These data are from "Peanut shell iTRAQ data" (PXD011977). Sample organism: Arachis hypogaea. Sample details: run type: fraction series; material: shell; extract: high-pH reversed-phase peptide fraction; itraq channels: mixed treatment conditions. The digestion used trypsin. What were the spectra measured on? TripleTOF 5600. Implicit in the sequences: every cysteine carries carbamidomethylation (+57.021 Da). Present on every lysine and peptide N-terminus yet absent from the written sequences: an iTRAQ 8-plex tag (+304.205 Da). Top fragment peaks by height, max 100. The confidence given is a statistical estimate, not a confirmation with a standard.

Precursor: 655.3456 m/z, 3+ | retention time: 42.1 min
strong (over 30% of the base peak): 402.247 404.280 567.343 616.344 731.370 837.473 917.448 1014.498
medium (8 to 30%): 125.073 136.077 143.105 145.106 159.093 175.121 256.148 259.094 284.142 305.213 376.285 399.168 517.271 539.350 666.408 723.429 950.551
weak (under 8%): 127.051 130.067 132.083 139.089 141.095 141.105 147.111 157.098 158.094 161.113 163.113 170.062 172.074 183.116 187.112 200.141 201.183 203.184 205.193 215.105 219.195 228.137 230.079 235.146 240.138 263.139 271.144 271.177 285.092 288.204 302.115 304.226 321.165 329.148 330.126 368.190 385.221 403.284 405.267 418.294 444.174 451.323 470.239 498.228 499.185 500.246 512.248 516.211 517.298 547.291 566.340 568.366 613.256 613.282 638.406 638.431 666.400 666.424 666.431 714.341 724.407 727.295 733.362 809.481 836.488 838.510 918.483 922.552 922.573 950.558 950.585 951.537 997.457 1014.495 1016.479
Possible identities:
#1 VYVGNLPWDVDNIR, probability 99%
Chemical formula: C83[13C]7H138N23[15N]O25
Theoretical neutral mass: 1963.0470 Da
Mass error: -16.3 ppm
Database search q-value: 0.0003
Protein match: RRM domain-containing protein (Ahy_B01g054087, A0A445AT93)
Species: Arachis hypogaea
Observed mass: 1963.015 Da
Residues the ladder does not order: none
Labelled peaks: 404.280 is b1, 1014.498 is y8, 567.343 is b2, 837.473 is b5, 616.344 is y5, 731.370 is y6, 917.448 is y7, 402.247 is y3, 399.168 is int PWD, 723.429 is b4, 666.408 is b3, 175.121 is y1, 376.285 is a1, 136.077 is imm Y, 305.213 is cleaved tag, 539.350 is a2, 159.093 is imm W, 517.271 is y4, 385.221 is y3-NH3, 809.481 is a5, 288.204 is y2, 302.115 is int WD, 500.246 is y4-NH3, 271.177 is y2-NH3, 638.406 is a3, 950.558 is b6, 263.139 is int YV, 997.457 is y8-NH3, 158.094 is y1-NH3, 444.174 is int DVDN, 714.341 is y6-NH3, 157.098 is int VG, 516.211 is int WDVD, 330.126 is int DVD, 512.248 is int LPWD